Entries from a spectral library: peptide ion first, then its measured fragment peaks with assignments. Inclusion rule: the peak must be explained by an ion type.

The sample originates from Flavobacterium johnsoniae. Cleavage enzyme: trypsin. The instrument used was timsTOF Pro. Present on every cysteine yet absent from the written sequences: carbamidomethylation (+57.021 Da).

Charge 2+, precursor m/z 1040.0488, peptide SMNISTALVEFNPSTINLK
-----
333.126/147 <b3>
374.234/122 <y3>
446.204/307 <b4>
487.322/131 <y4>
515.231/174 <b5-18>
687.312/449 <b7-18>
705.315/475 <b7>
772.458/466 <y7>
800.400/266 <b8-18>
818.404/446 <b8>
886.497/596 <y8>
899.451/130 <b9-18>
900.467/360 <b9-17>
917.490/451 <b9>
1028.509/214 <b10-18>
1033.574/866 <y9>
1162.630/999 <y10>
1261.678/303 <y11>
1374.756/124 <y12>
1633.890/170 <y15>
-----
Certainty: 0.99

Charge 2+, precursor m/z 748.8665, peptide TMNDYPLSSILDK
-----
262.143/49 <y2>
375.221/40 <y3>
462.167/278 <b4>
518.292/113 <y9^2+>
597.240/176 <a5>
625.227/60 <b5>
662.369/186 <y6>
872.512/999 <y8>
1035.574/137 <y9>
1264.647/248 <y11>
-----
Certainty: 0.99

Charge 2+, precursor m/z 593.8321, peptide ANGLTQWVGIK
-----
243.108/74 <b3>
317.217/161 <y3>
328.200/48 <a4>
339.169/52 <b4-17>
343.174/26 <int(WVG)>
356.194/32 <b4>
416.193/26 <int(TQW)>
416.283/158 <y4>
439.228/40 <b5-18>
457.241/31 <b5>
567.297/37 <b6-18>
602.365/259 <y5>
713.400/108 <y6-17>
730.423/316 <y6>
814.454/92 <y7-17>
831.473/999 <y7>
853.425/24 <b8-17>
909.457/27 <b9-18>
926.544/33 <y8-18>
927.484/27 <b9>
944.561/167 <y8>
983.563/132 <y9-18>
1001.578/389 <y9>
1097.608/40 <y10-18>
1115.606/77 <y10>
-----
Certainty: 0.99

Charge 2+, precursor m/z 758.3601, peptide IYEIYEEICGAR
-----
249.159/266 <a2>
277.155/241 <b2>
293.115/184 <int(YE)>
303.174/58 <y3>
378.197/214 <a3>
406.200/764 <b3>
463.206/322 <y4>
491.286/145 <a4>
519.288/43 <b4>
535.243/90 <int(EIYE)>
576.289/155 <y5>
705.335/522 <y6>
834.379/747 <y7>
940.428/45 <b7>
979.445/44 <y8-18>
997.442/999 <y8>
1092.513/45 <y9-18>
1110.521/628 <y9>
1239.573/517 <y10>
1515.719/252 <precursor>
1516.722/272 <precursor 13C>
-----
Certainty: 0.99